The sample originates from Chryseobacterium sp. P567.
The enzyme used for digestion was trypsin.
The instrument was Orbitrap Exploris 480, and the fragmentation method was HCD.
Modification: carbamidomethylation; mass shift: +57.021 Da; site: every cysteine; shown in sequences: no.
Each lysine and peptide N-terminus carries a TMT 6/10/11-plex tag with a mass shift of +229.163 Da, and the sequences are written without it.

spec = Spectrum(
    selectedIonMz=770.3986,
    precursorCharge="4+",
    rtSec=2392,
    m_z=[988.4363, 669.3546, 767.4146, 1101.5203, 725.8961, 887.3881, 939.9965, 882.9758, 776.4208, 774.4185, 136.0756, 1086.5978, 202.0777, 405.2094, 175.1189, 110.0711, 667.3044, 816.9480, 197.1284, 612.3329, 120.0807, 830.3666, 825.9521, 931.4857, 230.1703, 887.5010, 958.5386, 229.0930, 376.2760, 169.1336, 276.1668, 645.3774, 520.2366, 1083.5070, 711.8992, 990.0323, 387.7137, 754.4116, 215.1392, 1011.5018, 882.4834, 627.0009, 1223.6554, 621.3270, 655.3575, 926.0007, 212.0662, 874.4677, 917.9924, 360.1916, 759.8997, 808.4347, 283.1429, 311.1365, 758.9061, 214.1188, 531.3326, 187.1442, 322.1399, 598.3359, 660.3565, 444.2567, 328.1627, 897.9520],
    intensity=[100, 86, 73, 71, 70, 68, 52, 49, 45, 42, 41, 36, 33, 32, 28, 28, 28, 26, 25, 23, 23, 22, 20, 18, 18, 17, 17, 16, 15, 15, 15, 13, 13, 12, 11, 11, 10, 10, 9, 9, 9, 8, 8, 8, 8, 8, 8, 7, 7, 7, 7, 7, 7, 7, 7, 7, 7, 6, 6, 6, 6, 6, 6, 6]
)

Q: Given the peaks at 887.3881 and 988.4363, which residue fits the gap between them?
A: A residue mass of 101.0477, that of threonine (T), matches the observed gap of 101.0482.

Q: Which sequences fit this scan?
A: TLSNEIAQHNITVNNVLTGYFDTER, 0.99

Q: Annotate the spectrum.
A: 110.07 [imm(H)], 120.08 [imm(F)], 136.08 [imm(Y)], 175.12 [y1], 187.14 [int. IT-CO], 197.13 [int. IT-H2O], 214.12 [int. VN], 215.14 [int. IT], 229.09 [int. NN], 230.17 [intact tag], 283.14 [int. YF-CO], 311.14 [int. YF], 322.14 [int. TGY], 328.16 [int. VNN], 405.21 [y3], 520.24 [y4], 531.33 [b3], 612.33 [b9²⁺], 645.38 [b4], 667.30 [y5], 669.35 [b10²⁺], 725.90 [b11²⁺], 767.41 [b12-H2O²⁺], 774.42 [b5], 776.42 [b12²⁺], 816.95 [b13-H2O²⁺], 825.95 [b13²⁺], 830.37 [y6], 874.47 [b14-NH3²⁺], 882.98 [b14²⁺], 887.39 [y7], 887.50 [b6], 931.49 [b15-NH3²⁺], 940.00 [b15²⁺], 958.54 [b7], 988.44 [y8], 1083.51 [y9-H2O], 1086.60 [b8], 1101.52 [y9], 1223.66 [b9]

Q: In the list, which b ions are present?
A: b3, b4, b5, b6, b7, b8, b9, b10, b11, b12, b13, b14 and b15.

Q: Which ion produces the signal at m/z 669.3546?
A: The ion b10²⁺ gives the peak at m/z 669.3546; it corresponds to the first 10 residues (TLSNEIAQHN), charge 2+.